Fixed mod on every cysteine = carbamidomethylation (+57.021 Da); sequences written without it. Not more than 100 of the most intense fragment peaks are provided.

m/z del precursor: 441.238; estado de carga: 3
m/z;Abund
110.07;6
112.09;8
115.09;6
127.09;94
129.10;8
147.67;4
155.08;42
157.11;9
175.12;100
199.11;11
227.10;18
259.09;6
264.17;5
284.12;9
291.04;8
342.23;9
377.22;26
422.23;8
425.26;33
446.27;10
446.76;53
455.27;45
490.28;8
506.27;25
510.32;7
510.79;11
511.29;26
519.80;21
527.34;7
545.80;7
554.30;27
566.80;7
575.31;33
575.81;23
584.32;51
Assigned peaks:
m/z 175.12: y1
m/z 527.34: y4
m/z 264.17: y4++
m/z 342.23: y5++
m/z 455.27: y7++
m/z 519.80: y8++
m/z 584.32: y9++
m/z 422.23: y10+++
m/z 155.08: b2
m/z 284.12: b3
m/z 157.11: y1-H2O
m/z 510.32: y4-NH3
m/z 446.27: y7-H2O++
m/z 446.76: y7-NH3++
m/z 510.79: y8-H2O++
m/z 511.29: y8-NH3++
m/z 575.31: y9-H2O++
m/z 575.81: y9-NH3++
m/z 127.09: a2
m/z 199.11: internal PE-CO
m/z 227.10: internal PE
m/z 259.09: internal EE
m/z 112.09: immonium R-NH3
Possible identities:
* GPEEPERPVRR [0.99]
Mods: none
Monoisotopic mass: 1320.6898 Da
Matched intensity: 79%
Backbone bonds with an ion: 7 of 10
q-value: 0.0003
Protein match: Protein TASOR (TASOR, Q9UK61)
Position in protein: 88-98
Protein's organism: Homo sapiens
Measured neutral mass: 1320.692 Da

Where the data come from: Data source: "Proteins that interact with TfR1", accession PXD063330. The origin of the sample is Homo sapiens. Conditions of this sample: material: cell lysate immunoprecipitate; genotype: stable Flag-TfR1 expression; treatment: anti-Flag pull-down (bait Flag-TfR1); extract: anti-Flag immunoprecipitation, gel-excised tryptic digest. The digest was prepared with trypsin. Acquisition details: instrument Q Exactive, fragmentation HCD.